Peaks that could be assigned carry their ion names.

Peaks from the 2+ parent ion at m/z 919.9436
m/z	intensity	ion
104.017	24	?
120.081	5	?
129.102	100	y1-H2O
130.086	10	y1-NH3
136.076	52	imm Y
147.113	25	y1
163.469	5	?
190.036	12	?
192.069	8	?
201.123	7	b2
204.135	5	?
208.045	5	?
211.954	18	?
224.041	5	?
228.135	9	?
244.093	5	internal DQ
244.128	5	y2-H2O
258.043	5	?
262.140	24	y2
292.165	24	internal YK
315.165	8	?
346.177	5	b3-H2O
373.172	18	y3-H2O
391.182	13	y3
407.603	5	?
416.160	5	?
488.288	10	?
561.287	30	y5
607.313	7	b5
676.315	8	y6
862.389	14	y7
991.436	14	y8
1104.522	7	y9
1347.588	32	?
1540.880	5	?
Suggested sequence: LSYKDQLEWDGIEDK
Probability correct: 99%
Other possibilities: nothing close
Modified residues: none
Elemental formula: C82H123N19O29
Calculated monoisotopic mass: 1837.8734 Da
Precursor mass error: -0.4 ppm
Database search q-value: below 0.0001
Protein match: Uncharacterized ABC transporter ATP-binding protein YfmR (yfmR, O06476)
Location: 557-571
Organism: Bacillus subtilis
Observed mass: 1837.873 Da
Order taken from the database: L1-S2, Y3-D5, G11-I12

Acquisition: Taxon: Bacillus subtilis subsp. subtilis str. 168. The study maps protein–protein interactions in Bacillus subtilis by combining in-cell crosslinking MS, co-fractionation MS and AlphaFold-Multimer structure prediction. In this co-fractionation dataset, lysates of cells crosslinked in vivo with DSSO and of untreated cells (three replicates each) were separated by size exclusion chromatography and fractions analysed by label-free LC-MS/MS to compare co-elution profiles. Digestion was done with trypsin. The data come from Q Exactive.